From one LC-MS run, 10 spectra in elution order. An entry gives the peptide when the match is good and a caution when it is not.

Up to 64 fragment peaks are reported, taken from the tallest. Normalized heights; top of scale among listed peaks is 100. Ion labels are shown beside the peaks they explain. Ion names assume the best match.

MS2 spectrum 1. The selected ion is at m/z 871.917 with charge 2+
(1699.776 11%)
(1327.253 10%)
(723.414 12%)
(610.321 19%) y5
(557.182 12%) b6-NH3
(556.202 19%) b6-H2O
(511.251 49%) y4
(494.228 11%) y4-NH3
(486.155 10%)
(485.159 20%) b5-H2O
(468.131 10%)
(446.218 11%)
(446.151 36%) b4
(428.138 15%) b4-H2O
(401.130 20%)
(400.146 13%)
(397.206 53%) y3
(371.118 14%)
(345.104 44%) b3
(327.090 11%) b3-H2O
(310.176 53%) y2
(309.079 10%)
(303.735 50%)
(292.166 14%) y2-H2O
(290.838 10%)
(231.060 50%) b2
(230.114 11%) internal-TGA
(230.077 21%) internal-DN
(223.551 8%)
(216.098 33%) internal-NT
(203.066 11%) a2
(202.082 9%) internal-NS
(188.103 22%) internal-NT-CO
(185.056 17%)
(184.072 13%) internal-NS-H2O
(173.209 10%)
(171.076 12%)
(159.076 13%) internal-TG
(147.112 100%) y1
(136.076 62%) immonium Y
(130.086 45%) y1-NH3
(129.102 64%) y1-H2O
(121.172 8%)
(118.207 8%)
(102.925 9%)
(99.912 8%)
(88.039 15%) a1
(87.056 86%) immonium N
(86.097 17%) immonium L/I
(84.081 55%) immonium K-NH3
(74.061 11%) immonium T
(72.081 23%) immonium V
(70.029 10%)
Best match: DDNTGATTDKLVNSYK picked at isotope +1
Estimated confidence: confident, 99%
Residues whose order the peaks leave open: G5-L11

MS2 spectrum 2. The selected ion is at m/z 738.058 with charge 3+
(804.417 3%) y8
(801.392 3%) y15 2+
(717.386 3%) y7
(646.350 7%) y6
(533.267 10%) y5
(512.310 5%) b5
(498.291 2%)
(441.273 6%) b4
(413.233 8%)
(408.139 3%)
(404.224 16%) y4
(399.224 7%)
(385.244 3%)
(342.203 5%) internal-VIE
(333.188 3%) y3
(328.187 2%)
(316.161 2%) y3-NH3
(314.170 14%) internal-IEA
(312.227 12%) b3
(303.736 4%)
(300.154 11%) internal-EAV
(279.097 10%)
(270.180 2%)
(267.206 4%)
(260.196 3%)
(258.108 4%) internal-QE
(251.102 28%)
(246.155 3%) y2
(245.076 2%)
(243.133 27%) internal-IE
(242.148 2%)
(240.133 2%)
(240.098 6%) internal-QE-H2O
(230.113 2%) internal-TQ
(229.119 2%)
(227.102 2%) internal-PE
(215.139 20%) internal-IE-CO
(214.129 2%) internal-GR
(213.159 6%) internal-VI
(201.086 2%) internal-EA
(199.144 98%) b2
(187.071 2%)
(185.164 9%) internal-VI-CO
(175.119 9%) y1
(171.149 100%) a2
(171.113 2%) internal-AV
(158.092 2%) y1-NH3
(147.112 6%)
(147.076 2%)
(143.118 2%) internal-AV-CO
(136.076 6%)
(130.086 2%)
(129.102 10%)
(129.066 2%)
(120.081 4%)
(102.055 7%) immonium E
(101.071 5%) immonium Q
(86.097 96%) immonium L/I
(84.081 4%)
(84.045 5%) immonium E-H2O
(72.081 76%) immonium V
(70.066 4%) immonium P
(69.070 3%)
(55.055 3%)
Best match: VVIEAVGRPETQESAIEASAR
Estimated confidence: confident, 99%
Cleavage: one end was not made by the enzyme; Residues whose order the peaks leave open: G7-E13

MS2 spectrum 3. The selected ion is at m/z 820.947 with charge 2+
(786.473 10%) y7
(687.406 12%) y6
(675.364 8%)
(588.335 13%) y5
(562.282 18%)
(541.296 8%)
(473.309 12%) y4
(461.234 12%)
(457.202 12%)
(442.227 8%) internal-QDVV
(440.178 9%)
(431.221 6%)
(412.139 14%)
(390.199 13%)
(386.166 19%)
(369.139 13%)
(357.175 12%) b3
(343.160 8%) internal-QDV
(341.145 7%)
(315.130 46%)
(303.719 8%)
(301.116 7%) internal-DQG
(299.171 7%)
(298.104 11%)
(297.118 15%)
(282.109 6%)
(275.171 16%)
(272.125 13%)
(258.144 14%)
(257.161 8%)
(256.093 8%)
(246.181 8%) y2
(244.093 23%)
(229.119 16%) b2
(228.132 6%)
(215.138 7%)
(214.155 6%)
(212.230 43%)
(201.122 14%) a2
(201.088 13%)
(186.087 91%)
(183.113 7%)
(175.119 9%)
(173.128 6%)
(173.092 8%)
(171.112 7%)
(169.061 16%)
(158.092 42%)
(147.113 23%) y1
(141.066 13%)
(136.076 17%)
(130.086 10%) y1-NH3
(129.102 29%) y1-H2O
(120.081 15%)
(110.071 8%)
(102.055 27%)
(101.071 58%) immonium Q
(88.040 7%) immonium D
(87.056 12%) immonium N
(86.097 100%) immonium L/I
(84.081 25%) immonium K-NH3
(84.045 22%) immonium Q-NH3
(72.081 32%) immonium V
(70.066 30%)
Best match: LDQGQDVVVVDNLVK
Estimated confidence: fairly confident, 95%
Cleavage: one end was not made by the enzyme; Residues whose order the peaks leave open: L1-D2, G4-V8, N12-L13

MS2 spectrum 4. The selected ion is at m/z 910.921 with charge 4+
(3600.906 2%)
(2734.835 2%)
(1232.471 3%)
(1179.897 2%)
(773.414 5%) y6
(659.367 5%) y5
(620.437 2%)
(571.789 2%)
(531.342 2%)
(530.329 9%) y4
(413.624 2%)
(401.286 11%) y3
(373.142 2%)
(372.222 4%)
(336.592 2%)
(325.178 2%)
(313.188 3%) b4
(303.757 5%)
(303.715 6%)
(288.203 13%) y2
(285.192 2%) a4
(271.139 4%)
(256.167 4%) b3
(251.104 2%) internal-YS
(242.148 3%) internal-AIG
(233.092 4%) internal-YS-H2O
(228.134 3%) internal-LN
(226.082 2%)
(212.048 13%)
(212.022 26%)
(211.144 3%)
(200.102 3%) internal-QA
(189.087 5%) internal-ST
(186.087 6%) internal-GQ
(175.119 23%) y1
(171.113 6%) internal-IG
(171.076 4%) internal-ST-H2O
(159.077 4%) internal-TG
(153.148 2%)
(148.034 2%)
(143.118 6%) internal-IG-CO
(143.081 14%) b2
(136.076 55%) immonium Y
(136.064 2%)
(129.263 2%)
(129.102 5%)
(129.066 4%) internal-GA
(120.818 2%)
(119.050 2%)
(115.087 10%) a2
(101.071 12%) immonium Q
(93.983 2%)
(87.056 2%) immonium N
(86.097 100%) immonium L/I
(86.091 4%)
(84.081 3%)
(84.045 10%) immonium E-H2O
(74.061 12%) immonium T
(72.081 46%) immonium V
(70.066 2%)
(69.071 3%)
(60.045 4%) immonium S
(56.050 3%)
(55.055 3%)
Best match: AAIGADEEYAHGFHDDYQAVYSTGQGLNEEIIR picked at isotope +1
Estimated confidence: fairly confident, 85%
Residues whose order the peaks leave open: A5-L27

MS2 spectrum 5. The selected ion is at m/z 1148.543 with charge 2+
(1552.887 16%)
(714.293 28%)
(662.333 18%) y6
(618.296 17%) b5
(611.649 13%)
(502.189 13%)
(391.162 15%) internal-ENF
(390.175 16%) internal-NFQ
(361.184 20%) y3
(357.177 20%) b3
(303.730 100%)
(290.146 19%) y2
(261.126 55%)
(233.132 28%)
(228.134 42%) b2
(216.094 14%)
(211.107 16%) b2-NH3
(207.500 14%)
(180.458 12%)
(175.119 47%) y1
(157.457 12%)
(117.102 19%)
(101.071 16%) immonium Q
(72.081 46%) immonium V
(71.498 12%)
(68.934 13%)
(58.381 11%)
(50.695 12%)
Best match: VQENFQSAIASQDVDGMLADR picked at isotope +2
Estimated confidence: fairly confident, 90%
Residues whose order the peaks leave open: V1-Q2, N4-F5, Q6-D15, G16-L18

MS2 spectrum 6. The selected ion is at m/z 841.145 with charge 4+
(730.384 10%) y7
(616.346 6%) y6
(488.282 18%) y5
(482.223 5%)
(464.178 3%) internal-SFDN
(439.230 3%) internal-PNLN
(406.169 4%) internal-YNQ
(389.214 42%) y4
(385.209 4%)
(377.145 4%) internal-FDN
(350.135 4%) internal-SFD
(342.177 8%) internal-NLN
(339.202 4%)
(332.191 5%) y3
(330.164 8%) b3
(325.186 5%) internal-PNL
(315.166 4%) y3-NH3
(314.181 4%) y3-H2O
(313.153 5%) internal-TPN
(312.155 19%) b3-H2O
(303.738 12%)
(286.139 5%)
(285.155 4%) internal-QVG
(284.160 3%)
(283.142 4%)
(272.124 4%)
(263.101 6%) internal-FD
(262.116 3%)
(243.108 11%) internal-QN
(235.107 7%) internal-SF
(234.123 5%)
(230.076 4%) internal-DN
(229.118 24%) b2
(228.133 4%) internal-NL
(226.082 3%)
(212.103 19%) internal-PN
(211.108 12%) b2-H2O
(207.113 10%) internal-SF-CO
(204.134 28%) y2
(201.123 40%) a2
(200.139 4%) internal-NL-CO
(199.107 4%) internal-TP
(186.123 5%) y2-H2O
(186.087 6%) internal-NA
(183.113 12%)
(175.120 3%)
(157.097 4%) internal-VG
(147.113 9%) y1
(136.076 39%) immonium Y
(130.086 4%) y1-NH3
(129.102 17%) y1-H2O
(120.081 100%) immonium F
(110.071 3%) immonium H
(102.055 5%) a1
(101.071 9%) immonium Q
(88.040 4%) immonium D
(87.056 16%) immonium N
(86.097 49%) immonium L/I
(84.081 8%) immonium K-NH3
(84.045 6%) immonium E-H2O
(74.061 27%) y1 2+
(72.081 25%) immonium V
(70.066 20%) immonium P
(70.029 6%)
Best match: EVTPNLNAFYHDQNTLSFDNFYNQVGQGK picked at isotope +1
Estimated confidence: leaning, 80%

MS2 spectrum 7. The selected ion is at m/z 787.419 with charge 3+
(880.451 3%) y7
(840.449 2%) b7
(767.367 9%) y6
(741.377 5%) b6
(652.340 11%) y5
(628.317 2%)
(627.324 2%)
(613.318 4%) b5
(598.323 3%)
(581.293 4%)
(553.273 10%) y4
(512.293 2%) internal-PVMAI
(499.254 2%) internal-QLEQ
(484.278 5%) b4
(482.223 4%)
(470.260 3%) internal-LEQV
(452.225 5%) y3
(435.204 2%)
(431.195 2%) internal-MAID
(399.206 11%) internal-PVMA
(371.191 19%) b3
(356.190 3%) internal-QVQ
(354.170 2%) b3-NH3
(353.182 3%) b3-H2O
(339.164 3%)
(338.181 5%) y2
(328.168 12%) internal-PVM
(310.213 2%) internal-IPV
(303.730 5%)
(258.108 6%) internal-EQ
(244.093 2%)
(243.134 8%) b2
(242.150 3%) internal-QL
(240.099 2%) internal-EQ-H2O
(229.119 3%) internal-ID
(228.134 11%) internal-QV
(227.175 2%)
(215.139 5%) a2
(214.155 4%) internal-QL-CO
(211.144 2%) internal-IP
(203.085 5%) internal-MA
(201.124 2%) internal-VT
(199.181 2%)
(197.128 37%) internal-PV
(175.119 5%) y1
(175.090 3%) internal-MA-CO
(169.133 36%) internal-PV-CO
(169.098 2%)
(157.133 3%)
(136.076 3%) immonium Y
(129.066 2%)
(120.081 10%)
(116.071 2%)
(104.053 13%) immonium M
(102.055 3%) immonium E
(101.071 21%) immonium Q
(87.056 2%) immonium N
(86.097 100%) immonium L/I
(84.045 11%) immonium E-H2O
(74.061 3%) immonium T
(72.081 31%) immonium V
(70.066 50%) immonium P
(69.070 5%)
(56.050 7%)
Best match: LEQLEQVQIPVMAIDVTNYR picked at isotope +1
Estimated confidence: confident, 99%
Residues whose order the peaks leave open: L1-E2, Q8-A13

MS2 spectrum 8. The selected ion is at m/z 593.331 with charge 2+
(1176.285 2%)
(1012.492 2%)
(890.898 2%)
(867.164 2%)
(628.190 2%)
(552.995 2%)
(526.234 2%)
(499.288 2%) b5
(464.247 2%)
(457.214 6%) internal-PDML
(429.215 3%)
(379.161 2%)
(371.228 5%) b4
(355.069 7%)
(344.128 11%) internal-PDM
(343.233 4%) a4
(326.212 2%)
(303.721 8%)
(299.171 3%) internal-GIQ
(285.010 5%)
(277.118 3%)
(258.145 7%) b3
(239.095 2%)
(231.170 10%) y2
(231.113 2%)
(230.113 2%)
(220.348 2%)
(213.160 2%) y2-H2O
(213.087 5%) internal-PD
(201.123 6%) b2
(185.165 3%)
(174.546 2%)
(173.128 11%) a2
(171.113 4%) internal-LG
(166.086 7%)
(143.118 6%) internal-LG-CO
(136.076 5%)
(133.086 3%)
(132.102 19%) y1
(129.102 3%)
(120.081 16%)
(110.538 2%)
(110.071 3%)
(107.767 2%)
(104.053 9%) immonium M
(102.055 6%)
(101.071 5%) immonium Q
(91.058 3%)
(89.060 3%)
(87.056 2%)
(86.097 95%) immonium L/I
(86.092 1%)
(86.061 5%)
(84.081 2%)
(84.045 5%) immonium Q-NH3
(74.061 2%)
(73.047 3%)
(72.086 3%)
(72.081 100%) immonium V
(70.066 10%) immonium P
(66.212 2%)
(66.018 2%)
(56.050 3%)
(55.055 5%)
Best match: SLGIQPDMLVL
Estimated confidence: leaning, 70%

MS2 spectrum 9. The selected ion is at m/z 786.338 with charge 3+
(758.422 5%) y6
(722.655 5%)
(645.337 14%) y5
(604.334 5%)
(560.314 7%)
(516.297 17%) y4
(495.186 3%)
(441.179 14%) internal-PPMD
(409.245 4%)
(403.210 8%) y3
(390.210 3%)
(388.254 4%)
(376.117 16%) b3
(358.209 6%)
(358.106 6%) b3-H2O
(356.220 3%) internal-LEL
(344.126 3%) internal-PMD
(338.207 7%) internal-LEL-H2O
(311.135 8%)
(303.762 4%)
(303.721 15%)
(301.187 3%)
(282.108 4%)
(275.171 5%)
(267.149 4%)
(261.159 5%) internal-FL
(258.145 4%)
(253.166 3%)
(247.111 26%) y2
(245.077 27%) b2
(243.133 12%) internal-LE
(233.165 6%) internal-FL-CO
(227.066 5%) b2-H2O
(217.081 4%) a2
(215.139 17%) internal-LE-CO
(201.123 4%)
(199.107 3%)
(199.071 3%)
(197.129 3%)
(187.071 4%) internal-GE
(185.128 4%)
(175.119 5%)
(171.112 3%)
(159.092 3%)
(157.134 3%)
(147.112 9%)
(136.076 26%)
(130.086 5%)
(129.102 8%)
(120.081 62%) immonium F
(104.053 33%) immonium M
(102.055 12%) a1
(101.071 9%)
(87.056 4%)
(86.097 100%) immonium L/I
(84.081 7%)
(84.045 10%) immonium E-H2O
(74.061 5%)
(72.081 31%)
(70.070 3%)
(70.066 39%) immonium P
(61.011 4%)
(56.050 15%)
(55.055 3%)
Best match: EDMFPPMDMGDGEFLELRPM
Estimated confidence: fairly confident, 90%
Cleavage: one end was not made by the enzyme; Residues whose order the peaks leave open: E1-D2, F4-F14, P19-M20

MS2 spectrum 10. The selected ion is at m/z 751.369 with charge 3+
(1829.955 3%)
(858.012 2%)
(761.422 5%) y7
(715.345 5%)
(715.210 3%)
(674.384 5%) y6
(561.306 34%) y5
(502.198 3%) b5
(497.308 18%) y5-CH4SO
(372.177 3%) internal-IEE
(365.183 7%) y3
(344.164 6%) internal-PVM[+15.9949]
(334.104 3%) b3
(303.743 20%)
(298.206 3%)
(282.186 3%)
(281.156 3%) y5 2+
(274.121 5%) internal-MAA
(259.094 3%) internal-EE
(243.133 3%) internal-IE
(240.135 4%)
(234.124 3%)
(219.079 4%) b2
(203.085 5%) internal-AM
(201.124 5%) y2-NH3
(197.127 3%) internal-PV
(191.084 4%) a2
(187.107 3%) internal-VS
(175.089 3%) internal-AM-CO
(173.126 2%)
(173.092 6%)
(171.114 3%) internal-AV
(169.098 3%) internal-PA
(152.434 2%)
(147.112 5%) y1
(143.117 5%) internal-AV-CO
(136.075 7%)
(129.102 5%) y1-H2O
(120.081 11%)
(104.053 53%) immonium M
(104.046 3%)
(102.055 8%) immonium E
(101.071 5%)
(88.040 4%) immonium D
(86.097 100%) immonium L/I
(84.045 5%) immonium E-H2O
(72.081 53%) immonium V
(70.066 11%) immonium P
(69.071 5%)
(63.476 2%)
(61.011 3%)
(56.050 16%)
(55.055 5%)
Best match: MSDPAMIEEIMAAVSIPVM[+15.9949]AK picked at isotope +2
Estimated confidence: fairly confident, 90%
Residues whose order the peaks leave open: M1-S2, P4-A5, M6-V14, P17-V18, M19-A20

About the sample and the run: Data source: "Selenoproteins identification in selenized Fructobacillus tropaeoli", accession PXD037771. In terms of species, the sample is from Fructobacillus tropaeoli. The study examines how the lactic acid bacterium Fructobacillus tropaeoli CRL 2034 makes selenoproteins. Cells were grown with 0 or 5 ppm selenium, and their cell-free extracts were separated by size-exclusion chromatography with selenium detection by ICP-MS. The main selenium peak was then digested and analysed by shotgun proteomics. Sample details: strain: CRL 2034; material: cell-free extract; medium: MRSf; time: 24 h growth; extract: size-exclusion chromatography selenium peak fraction, trypsin digest. Protein cleavage by trypsin. Acquisition: HCD on Q Exactive HF.